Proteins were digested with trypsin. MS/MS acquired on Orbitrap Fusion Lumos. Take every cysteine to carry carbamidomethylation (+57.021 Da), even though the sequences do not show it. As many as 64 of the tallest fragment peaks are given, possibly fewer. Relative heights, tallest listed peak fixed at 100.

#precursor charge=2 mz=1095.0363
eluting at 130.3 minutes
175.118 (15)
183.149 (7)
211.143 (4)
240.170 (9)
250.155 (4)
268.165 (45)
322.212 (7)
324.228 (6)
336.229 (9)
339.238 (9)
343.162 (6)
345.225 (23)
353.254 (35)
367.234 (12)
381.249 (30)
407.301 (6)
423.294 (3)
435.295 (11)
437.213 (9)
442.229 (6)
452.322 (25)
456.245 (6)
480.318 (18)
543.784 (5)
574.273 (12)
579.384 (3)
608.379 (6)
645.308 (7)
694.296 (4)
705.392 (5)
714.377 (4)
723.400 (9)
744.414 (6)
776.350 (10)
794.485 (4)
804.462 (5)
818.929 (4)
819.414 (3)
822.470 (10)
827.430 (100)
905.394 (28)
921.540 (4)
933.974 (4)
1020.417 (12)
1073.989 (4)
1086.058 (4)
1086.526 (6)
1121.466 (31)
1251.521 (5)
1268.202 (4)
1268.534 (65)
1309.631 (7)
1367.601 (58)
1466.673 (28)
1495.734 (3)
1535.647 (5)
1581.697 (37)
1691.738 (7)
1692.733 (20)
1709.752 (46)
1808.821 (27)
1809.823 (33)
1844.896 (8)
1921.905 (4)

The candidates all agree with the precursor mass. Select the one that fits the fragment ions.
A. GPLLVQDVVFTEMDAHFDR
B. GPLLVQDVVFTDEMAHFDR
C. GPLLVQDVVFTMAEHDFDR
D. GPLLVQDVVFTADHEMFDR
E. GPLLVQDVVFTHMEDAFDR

(B)

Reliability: confident, 99%
Matched peaks:
ion	m/z
y(1)	175.118
y(3)	437.213
y(4)	574.273
y(5)	645.308
y(6)	776.350
y(7)	905.394
y(8)	1020.417
y(9)	1121.466
y(10)	1268.534
y(11)	1367.601
y(12)	1466.673
y(13)	1581.697
y(14)	1709.752
y(15)	1808.821
y(16)	1921.905
b(3)	268.165
b(4)	381.249
b(5)	480.318
b(6)	608.379
b(7)	723.400
b(8)	822.470
b(9)	921.540
y(14)-H2O	1691.738
y(14)-NH3	1692.733
b(3)-H2O	250.155
b(7)-H2O	705.392
b(8)-H2O	804.462
a(3)	240.170
a(4)	353.254
a(5)	452.322
parent-NH3++	1086.526
internal PL-CO	183.149
internal PL	211.143
internal PLL	324.228
internal VQD	343.162
internal PLLV	423.294
internal VQDV	442.229
internal LVQD	456.245
y(15) isotope	1809.823